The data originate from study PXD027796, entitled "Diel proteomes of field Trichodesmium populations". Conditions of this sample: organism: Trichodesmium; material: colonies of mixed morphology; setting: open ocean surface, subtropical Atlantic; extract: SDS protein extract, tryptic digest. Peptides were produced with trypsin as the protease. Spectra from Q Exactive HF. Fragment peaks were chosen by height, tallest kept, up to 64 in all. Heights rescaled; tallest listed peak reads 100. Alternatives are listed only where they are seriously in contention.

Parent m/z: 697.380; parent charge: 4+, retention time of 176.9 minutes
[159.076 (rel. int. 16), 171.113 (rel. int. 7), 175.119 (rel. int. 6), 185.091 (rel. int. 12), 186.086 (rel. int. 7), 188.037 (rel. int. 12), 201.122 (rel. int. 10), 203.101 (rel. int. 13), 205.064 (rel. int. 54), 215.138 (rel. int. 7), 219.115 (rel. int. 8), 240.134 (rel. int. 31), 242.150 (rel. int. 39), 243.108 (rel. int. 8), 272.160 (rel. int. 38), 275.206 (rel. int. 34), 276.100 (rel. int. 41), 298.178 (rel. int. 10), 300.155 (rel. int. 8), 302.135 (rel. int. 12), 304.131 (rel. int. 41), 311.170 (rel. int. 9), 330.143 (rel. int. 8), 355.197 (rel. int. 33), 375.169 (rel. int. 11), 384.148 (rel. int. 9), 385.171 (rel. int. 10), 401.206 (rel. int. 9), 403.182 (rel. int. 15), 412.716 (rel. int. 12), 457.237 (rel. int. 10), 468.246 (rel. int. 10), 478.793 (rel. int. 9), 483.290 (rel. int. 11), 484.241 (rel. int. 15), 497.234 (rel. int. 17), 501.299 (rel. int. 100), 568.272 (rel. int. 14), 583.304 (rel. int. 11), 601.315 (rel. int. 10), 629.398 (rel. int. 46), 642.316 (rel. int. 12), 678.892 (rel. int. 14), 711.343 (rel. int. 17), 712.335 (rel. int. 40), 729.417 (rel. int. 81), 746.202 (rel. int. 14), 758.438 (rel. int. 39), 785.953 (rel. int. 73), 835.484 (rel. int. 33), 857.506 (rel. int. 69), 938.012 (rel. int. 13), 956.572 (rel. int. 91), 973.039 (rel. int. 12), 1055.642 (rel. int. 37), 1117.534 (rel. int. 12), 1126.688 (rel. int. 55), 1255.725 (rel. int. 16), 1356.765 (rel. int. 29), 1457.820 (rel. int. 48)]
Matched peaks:
- b2, 159.076
- int. AV, 171.113
- int. TT-H2O, 185.091
- int. NA, 186.086
- int. SI, 201.122
- int. TT, 203.101
- int. GM(ox), 205.064
- int. LT, 215.138
- y4-H2O++, 242.150
- int. QN, 243.108
- b3, 272.160
- y2, 275.206
- int. AGM(ox), 276.100
- int. EAV, 300.155
- int. TEA, 302.135
- int. GM(ox)V, 304.131
- int. EKP, 355.197
- int. AGM(ox)V, 375.169
- int. TTEA, 403.182
- y8++, 478.793
- y4-H2O, 483.290
- int. EKPE, 484.241
- b5-NH3, 497.234
- y4, 501.299
- b6-NH3, 568.272
- y5, 629.398
- b7, 642.316
- y12++, 678.892
- b8-H2O, 711.343
- b8-NH3, 712.335
- y13++, 729.417
- y6, 758.438
- y14++, 785.953
- y15++, 835.484
- y7, 857.506
- y8, 956.572
- y18++, 973.039
- y9, 1055.642
- b12, 1117.534
- y10, 1126.688
- y11, 1255.725
- y12, 1356.765
- y13, 1457.820
Proposed sequence: SALQNAGSIAGM(ox)VLTTEAVVVEKPEKK
Match confidence: confident, 99%
PTMs: oxidation on M12; Chemical formula: C120H208N32O41S; Stretches of unproven order: S1-A2, Q4-G7, S8-I9, A10-M12, P24-E25